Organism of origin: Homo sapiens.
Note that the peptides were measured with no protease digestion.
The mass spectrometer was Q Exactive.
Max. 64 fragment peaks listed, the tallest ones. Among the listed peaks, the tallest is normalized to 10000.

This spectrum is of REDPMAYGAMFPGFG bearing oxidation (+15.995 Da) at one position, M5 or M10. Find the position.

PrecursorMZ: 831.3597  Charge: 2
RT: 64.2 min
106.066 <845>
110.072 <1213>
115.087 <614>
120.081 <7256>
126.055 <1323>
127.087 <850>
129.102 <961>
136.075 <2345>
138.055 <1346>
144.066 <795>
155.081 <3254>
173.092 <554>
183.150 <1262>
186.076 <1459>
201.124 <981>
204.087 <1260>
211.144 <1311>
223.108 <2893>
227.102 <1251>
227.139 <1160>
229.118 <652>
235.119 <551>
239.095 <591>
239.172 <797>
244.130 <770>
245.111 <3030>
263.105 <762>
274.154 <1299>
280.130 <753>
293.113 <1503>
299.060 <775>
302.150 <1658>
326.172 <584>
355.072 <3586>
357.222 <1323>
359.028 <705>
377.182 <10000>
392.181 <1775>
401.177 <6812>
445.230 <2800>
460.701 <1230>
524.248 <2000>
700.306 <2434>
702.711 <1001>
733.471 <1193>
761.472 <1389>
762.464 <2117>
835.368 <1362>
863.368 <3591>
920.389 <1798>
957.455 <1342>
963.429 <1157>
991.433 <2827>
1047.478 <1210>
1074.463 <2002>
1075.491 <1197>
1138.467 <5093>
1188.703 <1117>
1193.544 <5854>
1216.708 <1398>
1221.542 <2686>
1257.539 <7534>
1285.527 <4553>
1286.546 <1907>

The modification is assigned to M10: REDPMAYGAM[+15.9949]FPGFG. Checked against b6 at 700.306, b7 at 863.368 and b9 at 991.433: M10 fits, no fit for M5.

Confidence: very high
Peak assignments:
| m/z | ion |
|---|---|
| 120.08 | Imm-F |
| 127.09 | internal-PG-CO |
| 136.08 | Imm-Y |
| 155.08 | internal-PG |
| 223.11 | y2 |
| 280.13 | y3 |
| 302.15 | internal-FPG |
| 377.18 | y4 |
| 401.18 | b3 |
| 460.70 | b8²⁺ |
| 524.25 | y5 |
| 700.31 | b6 |
| 863.37 | b7 |
| 920.39 | b8 |
| 963.43 | a9 |
| 991.43 | b9 |
| 1074.46 | b10-CH4SO |
| 1138.47 | b10 |
| 1221.54 | b11-CH4SO |
| 1257.54 | a11 |
| 1285.53 | b11 |